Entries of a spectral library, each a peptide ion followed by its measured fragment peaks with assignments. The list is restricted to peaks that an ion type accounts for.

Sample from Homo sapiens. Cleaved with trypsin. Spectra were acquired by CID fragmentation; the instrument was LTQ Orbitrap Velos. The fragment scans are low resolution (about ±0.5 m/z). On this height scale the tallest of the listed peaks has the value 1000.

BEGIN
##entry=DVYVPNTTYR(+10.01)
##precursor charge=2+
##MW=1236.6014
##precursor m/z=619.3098
mz  I  annotation
761.4  1000  y6
378.2  274  b3
762.4  268  y6 13C
477.2  165  b4
860.4  91  y7
1023.4  84  y8
381.3  71  y6^2
1024.5  51  y8 13C
512.3  50  y8^2
478.2  45  b4 13C
379.3  40  b3 13C
861.5  37  y7 13C
215.1  34  b2
187.1  27  a2
664.4  24  y5
END
Probability: 0.99

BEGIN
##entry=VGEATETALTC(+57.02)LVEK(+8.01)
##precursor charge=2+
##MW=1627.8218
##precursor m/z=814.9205
mz  I  annotation
870.4  1000  y7
757.4  923  y6
1042.5  776  y9
941.4  672  y8
656.3  529  y5
1171.5  504  y10
1272.6  461  y11
1043.5  398  y9 13C
942.5  302  y8 13C
758.4  244  y6 13C
1172.5  244  y10 13C
871.6  232  y7 13C
1273.6  176  y11 13C
854.4  150  b9-H2O
569.2  144  b6-H2O
670.3  114  b7-H2O
END
Probability: 0.99

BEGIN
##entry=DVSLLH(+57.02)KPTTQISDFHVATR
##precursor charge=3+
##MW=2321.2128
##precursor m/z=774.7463
mz  I  annotation
932.4  1000  y8
898.2  617  y15^2
730.4  594  y6
933.4  532  y8 13C
736.6  431  y19^3 or y13^2
722.5  346  b6
583.1  336  y5
1045.3  302  y9
845.4  289  y7
850.5  267  b7
1472.7  264  y13
731.4  255  y6 13C
801.0  247  y14^2
739.5  243  b13^2
954.7  217  y16^2
723.5  198  b6 13C
630.5  173  b11-H2O^2
939.4  172  b16^2
846.4  163  y7 13C
446.4  152  y4
1054.4  151  y18^2
1473.7  136  y13 13C
1046.5  135  y9 13C
914.4  122  y8-H2O
END
Probability: 0.90

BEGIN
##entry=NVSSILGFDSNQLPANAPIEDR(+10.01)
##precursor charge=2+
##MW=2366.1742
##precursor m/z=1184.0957
mz  I  annotation
992.4  1000  y9
993.4  518  y9 13C
639.3  184  y5
1105.4  167  y10
1375.6  163  b13
1376.6  135  b13 13C
1358.5  117  b13-NH3
1754.7  107  y16 13C
1106.5  92  y10 13C
1753.8  82  y16
1434.7  66  y13
710.3  63  y6
1357.6  55  b13-H2O
1729.7  55  b17 13C
1866.8  51  y17
1549.6  51  y14
1728.7  49  b17
975.5  49  y9-NH3
1550.6  44  y14 13C
1359.6  43  b13-NH3 13C
824.4  38  y7
640.4  35  y5 13C
974.5  31  y9-H2O
1435.6  29  y13 13C
895.5  25  y8
1543.6  24  b15
1867.7  24  y17 13C
1245.5  23  b12-NH3
1088.4  23  y10-NH3
1262.5  22  b12
976.5  20  y9-NH3 13C
1233.5  20  y11
END
Probability: 0.99